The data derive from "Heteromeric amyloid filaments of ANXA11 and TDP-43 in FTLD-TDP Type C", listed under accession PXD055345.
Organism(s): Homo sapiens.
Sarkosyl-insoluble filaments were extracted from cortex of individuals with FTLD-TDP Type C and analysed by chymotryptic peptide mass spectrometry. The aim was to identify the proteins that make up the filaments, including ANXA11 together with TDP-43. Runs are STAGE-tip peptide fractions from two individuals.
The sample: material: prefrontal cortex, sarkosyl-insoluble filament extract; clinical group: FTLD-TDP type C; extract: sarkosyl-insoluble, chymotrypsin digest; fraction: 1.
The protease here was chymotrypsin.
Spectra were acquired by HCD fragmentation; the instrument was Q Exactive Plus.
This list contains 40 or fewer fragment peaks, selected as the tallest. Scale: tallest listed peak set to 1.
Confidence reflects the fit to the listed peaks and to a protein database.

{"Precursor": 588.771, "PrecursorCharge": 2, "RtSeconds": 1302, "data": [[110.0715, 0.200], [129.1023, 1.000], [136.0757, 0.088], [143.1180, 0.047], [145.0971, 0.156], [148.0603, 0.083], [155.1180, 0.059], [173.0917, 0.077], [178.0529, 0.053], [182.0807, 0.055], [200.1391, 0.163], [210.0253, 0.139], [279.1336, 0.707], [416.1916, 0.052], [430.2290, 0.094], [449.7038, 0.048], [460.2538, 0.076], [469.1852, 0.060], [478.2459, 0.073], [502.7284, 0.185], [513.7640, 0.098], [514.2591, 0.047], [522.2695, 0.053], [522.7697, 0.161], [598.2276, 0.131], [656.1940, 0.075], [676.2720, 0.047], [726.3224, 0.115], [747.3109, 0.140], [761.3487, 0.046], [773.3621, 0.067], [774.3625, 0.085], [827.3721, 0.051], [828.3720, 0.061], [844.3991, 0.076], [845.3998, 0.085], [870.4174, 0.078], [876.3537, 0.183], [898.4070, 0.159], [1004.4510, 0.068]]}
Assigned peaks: y1 at 182.0807, y2 at 279.1336, y3 at 416.1916, y5 at 676.2720, y6 at 747.3109, y7 at 876.3537, y8 at 1004.4510, y8^2 at 502.7284, b2 at 173.0917, b4 at 430.2290, b7 at 761.3487, b8 at 898.4070, b8^2 at 449.7038, a2 at 145.0971, a8 at 870.4174, AK internal at 200.1391, AMEH internal at 469.1852, immonium H at 110.0715, immonium Y at 136.0757
Likeliest peptide: TAKEAMEHPY
ID confidence: 0.99
Molecular formula: C51H77N13O17S | Monoisotopic mass: 1175.5281 Da | Intensity explained: 50% | Neutral mass: 1175.527 Da | Order not fixed by the main ion series: T1-A2, M6-E7